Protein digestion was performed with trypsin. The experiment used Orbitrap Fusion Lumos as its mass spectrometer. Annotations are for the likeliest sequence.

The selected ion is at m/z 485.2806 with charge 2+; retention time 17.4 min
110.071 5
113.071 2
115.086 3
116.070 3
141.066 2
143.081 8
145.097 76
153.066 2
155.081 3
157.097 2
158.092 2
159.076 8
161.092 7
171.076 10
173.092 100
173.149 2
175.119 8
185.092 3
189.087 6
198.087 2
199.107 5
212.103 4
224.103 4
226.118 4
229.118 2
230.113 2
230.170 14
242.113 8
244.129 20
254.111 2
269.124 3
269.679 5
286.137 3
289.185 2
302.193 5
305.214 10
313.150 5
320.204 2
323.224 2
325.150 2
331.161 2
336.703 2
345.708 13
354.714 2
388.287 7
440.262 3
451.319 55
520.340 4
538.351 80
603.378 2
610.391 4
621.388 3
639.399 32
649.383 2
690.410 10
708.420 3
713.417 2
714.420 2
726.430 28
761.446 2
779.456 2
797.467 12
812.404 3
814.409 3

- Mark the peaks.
  - 451.319: y1 +K(+304.21)
- 538.351: y2 +S
- 639.399: y3 +T
- 726.430: y4 +S
- 797.467: y5 +A
- 173.092: b2 +TA
- 244.129: b3 +A
- 331.161: b4 +S
- 520.340: y2-H2O
- 621.388: y3-H2O
- 708.420: y4-H2O
- 354.714: y4-H2O^2
- 779.456: y5-H2O
- 155.081: b2-H2O
- 226.118: b3-H2O
- 313.150: b4-H2O
- 145.097: a2
- 115.086: int. AA-CO
- 141.066: int. AS-H2O
- 143.081: int. AA
- 159.076: int. AS
- 161.092: int. ST-CO
- 171.076: int. ST-H2O
- 189.087: int. ST
- 212.103: int. AAS-H2O
- 230.113: int. AAS
- 305.214: cleaved tag

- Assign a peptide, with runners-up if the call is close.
  TAASTSK(+304.21), 98%

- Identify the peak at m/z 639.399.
  Ion y3 is the peak at m/z 639.399: the last 3 residues (TSK), charge 1+.